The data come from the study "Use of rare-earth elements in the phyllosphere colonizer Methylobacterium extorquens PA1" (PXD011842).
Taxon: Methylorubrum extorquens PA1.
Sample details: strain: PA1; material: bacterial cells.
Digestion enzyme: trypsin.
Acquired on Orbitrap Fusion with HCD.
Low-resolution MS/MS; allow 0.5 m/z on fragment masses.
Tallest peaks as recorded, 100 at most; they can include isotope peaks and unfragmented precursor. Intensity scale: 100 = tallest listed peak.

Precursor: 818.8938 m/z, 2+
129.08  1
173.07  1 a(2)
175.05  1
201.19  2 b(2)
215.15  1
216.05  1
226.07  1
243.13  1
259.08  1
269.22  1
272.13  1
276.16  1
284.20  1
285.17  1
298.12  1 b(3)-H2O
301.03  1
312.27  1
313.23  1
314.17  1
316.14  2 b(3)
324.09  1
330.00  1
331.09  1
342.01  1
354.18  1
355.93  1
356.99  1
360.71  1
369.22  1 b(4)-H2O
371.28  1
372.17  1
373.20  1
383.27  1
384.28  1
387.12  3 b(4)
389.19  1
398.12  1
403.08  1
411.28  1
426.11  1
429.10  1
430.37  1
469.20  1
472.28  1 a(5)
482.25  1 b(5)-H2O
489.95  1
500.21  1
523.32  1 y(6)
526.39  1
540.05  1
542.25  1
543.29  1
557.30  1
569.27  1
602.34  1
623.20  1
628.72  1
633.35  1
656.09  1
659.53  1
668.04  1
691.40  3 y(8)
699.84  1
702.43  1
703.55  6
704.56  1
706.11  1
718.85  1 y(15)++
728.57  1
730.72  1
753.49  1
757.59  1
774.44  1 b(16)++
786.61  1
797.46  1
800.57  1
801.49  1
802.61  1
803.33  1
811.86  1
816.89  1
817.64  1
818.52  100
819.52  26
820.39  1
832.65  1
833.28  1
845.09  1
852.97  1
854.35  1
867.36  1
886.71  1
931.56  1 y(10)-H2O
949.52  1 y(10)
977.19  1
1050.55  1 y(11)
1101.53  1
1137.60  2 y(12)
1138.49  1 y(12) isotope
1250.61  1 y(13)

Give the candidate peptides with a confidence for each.
  TVDAISTEEPAPHAGAA (99%)

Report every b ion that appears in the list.
b2, b3, b4 and b16.

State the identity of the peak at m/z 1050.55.
Ion y(11) is the peak at m/z 1050.55: the last 11 residues (TEEPAPHAGAA), charge 1+.

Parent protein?
Transglutaminase family protein (KEC54_14760, A0AAX3W8Z2), residues 270 to 286; it is shared, with other genes numbering 2.

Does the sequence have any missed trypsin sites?
None were missed.